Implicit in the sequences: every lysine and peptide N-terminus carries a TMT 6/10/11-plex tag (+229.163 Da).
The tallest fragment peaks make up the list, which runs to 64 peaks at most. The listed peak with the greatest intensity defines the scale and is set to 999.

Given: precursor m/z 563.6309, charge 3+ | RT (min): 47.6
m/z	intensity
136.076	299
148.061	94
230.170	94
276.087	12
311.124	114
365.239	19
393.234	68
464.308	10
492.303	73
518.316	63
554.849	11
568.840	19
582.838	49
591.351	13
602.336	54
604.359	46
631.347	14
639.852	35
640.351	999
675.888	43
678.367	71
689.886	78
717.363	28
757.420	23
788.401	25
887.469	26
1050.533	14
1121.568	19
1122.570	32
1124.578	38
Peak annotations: 148.061 -> y(1); 311.124 -> y(2); 393.234 -> b(1); 492.303 -> b(2); 678.367 -> b(4); 518.316 -> b(5)^2; 582.838 -> b(6)^2; 640.351 -> b(7)^2; 689.886 -> b(8)^2; 631.347 -> b(7)-H2O^2; 365.239 -> a(1); 464.308 -> a(2); 602.336 -> internal DKE; 717.363 -> internal DKED; 136.076 -> Y immonium; 230.170 -> intact tag
Candidate: YVADKEDVYE [confident, 99%]
Chemical formula: C71[13C]8H119N13[15N]2O25 | Theoretical neutral mass: 1687.8711 Da | Precursor error: -0.1 ppm | Explained intensity: 86% | Bond coverage: 8 of 9 | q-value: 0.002 | Neutral mass: 1687.871 Da | Order not shown by the fragments: A3-D4

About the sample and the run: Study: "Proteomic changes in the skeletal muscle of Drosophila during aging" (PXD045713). Species sampled: Drosophila melanogaster. Experimental condition: run type: fraction series; strain: w1118; material: thorax (skeletal muscle), male; mixed conditions: age 1 week and 8 weeks; fraction: 6. The enzyme used for digestion was trypsin. Instrument and fragmentation method: Orbitrap Fusion, HCD.